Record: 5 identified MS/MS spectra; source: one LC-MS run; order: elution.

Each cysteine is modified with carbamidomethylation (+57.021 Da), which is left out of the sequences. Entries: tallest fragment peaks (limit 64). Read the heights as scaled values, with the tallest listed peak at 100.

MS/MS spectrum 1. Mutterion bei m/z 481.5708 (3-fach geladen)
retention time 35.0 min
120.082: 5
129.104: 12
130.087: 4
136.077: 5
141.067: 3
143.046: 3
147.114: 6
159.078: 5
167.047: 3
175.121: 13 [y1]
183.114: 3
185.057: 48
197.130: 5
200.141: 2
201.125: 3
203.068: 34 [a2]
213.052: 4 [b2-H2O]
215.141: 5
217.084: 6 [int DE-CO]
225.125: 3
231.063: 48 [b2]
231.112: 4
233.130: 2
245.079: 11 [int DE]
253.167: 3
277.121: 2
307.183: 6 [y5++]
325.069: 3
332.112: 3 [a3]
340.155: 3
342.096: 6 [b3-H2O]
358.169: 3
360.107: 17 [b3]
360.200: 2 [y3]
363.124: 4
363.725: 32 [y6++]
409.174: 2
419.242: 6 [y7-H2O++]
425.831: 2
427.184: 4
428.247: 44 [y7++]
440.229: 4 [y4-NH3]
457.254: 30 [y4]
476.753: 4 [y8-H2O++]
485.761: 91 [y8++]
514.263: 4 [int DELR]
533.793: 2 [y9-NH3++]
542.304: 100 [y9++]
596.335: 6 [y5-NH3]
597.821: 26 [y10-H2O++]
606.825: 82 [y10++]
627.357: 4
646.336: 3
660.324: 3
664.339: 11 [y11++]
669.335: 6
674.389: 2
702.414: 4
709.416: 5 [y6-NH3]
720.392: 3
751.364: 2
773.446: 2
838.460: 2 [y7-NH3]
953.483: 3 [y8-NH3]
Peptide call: DDELDELRPGQR, probability 0.99
Molecular formula: C58H95N19O24
Mass error: +7.5 ppm
Protein's organism: Homo sapiens
Order taken from the database: G10-Q11

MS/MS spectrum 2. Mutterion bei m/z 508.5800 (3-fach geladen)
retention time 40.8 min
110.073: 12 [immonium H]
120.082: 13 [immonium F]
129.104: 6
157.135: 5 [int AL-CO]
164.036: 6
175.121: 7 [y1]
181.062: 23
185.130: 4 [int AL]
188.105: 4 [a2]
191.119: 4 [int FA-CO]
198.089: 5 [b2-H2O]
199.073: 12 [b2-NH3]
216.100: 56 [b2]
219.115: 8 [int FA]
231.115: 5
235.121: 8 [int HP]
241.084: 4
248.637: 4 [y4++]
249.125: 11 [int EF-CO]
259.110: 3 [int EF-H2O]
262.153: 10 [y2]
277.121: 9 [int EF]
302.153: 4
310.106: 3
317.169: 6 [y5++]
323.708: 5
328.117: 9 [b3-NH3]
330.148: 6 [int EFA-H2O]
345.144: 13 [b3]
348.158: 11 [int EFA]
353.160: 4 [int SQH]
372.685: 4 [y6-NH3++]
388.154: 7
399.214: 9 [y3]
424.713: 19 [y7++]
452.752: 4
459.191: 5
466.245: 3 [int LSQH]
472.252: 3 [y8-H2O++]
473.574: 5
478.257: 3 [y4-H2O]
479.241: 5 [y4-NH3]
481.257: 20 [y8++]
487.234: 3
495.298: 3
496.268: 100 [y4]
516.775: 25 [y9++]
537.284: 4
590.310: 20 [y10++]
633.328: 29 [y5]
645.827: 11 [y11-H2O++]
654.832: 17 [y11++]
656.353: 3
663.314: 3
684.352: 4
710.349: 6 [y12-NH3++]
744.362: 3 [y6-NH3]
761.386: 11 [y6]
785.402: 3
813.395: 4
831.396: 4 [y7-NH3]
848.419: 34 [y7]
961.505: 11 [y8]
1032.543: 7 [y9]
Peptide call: SQEFALSQHPHSR, probability 0.90
Molecular formula: C65H98N22O21
Mass error: -6.2 ppm
Protein's organism: Homo sapiens
Order taken from the database: S1-Q2

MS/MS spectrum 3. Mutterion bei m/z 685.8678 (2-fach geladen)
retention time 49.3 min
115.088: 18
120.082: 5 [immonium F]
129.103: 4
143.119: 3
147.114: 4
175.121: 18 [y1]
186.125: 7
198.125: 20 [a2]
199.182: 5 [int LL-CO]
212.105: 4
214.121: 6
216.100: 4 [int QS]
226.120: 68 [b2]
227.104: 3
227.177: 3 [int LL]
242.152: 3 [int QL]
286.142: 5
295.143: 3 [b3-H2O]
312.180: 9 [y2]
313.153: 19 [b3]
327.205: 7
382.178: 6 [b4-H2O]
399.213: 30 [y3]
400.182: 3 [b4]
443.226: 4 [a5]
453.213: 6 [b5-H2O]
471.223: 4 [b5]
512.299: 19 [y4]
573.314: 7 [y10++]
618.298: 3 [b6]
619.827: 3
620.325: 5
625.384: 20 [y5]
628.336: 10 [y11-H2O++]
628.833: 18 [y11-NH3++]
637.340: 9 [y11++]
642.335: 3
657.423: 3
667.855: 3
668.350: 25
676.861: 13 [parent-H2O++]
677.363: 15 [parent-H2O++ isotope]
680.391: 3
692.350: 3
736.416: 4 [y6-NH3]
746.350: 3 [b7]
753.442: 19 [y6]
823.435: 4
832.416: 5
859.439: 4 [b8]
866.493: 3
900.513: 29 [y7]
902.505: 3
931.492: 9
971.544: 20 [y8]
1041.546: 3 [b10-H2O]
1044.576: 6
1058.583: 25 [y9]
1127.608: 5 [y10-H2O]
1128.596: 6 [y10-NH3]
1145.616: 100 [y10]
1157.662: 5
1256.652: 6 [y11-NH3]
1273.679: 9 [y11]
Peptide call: PQSSAFQLLSHR, probability 0.99
Molecular formula: C60H95N19O18
Mass error: +7.9 ppm
Protein's organism: Homo sapiens
Order taken from the database: none

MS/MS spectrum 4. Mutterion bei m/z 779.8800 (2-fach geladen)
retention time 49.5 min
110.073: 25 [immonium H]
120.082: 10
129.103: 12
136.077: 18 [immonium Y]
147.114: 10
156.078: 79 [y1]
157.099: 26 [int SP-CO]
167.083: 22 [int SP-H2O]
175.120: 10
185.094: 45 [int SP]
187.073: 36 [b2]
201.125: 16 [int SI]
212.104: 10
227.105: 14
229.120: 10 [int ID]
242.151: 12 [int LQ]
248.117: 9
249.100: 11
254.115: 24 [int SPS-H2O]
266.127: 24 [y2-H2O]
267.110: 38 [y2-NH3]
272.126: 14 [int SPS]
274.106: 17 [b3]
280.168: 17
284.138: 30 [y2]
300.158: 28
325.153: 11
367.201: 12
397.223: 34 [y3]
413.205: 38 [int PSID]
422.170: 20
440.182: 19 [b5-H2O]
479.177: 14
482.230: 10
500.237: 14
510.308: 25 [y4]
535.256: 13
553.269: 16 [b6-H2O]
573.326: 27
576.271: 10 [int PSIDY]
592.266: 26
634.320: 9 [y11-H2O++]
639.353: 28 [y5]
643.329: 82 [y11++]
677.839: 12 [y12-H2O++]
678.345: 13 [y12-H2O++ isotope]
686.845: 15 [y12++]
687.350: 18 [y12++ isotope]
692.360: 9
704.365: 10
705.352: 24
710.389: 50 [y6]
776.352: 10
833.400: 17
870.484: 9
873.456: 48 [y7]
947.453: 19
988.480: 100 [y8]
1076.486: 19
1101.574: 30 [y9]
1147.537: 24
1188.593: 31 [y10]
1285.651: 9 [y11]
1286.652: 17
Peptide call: ADSPSIDYAELLQH, probability 0.99
Molecular formula: C68H103N17O25
Mass error: +9.2 ppm
Protein's organism: Homo sapiens
Order taken from the database: A1-D2

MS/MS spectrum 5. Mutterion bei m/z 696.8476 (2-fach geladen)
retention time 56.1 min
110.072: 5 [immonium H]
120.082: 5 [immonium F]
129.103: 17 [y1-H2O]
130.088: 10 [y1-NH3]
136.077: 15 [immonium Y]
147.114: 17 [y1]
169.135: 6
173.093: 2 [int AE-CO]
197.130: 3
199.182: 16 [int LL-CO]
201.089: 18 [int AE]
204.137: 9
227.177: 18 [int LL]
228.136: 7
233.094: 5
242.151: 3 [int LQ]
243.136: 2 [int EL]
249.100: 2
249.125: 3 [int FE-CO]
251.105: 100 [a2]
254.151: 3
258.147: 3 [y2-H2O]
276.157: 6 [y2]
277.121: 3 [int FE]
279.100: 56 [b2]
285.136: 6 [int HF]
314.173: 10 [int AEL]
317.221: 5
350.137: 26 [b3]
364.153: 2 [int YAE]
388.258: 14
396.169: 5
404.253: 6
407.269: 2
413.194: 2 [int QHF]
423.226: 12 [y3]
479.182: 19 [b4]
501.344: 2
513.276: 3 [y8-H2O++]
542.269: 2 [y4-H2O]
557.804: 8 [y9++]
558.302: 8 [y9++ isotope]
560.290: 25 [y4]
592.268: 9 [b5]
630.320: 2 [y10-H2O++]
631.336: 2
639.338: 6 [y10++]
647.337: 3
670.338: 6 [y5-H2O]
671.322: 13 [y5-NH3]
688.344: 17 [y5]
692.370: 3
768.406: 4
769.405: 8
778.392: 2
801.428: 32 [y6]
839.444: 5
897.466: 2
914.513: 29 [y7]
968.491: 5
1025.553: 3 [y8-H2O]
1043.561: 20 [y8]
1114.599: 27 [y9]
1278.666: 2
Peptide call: DYAELLQHFEK, probability 0.99
Molecular formula: C64H93N15O20
Mass error: +6.1 ppm
Protein's organism: Homo sapiens
Order taken from the database: none

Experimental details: The sample derives from Homo sapiens. Precursor fragmentation: HCD.